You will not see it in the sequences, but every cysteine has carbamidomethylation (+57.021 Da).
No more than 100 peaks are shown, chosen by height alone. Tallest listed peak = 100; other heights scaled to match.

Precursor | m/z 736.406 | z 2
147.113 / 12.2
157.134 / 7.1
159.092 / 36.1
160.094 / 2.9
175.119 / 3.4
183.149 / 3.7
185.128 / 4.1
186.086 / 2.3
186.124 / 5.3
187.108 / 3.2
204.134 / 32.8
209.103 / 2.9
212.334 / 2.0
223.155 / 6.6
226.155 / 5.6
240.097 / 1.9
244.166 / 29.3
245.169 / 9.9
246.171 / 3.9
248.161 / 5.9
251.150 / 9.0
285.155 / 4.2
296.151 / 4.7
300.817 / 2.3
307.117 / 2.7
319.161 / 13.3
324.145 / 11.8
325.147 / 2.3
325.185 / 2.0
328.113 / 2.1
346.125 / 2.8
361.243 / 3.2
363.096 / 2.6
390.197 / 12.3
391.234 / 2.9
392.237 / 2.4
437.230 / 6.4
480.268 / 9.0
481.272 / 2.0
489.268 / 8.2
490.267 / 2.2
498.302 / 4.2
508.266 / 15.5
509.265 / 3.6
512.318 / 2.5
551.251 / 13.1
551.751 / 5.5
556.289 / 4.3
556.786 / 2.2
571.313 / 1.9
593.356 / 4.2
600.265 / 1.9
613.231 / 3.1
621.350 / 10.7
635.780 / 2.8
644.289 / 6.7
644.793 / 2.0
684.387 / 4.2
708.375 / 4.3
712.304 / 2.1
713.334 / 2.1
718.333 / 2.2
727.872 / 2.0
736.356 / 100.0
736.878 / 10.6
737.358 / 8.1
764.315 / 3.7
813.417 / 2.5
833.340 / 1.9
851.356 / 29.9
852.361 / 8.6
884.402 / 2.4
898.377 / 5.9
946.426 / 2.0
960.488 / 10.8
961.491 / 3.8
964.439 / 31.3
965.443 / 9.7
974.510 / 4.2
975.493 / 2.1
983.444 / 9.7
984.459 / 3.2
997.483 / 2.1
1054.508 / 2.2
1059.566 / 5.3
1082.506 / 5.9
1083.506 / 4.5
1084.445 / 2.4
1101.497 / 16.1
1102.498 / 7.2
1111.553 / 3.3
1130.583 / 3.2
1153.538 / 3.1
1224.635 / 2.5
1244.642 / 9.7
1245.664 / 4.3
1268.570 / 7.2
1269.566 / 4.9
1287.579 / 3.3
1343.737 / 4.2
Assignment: KVNAVFEWHITK
Certainty: 99%
Modified residues: none; Monoisotopic mass: 1470.7983 Da; Explained intensity: 19%; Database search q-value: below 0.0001; Protein: Peroxisomal multifunctional enzyme type 2 (Hsd17b4, P97852); Stretches of unproven order: none
Peak assignments: y1 147.113 | imm W 159.092 | imm W iso1 160.094 | y2 248.161 | int(VNA) 285.155 | b3-17 325.185 | y3 361.243 | int(WHI) 437.230 | y4 498.302 | b5 512.318 | b9^2+ 556.289 | b9^2+ iso1 556.786 | y5 684.387 | y6 813.417 | y7 960.488 | y7 iso1 961.491 | b8 974.510 | y8 1059.566 | b9 1111.553 | y9 1130.583 | b10 1224.635 | y10 1244.642 | y11 1343.737
Likely co-fragmented peptide: ALWHLSCDVADGK [z=2] - b2 185.128 | y2 204.134 | y3 319.161 | y4 390.197 | y5 489.268 | b4 508.266 | b5 621.350 | y8 851.356 | y9 964.439 | b8 983.444 | b9 1082.506 | y10 1101.497 | b10 1153.538 | b11 1268.570 | y11 1287.579

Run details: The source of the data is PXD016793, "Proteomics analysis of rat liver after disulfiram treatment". Origin (species): Rattus norvegicus. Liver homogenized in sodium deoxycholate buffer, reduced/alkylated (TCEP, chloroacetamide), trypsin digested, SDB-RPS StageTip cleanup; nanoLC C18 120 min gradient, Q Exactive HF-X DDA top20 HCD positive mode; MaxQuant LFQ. The sample: strain: Sprague-Dawley; material: liver; treatment: none (standard diet alone); dose: 0 mg/kg body weight; medium: standard diet; time: 12 weeks. Digestion enzyme: trypsin. Peptide fragmentation: HCD.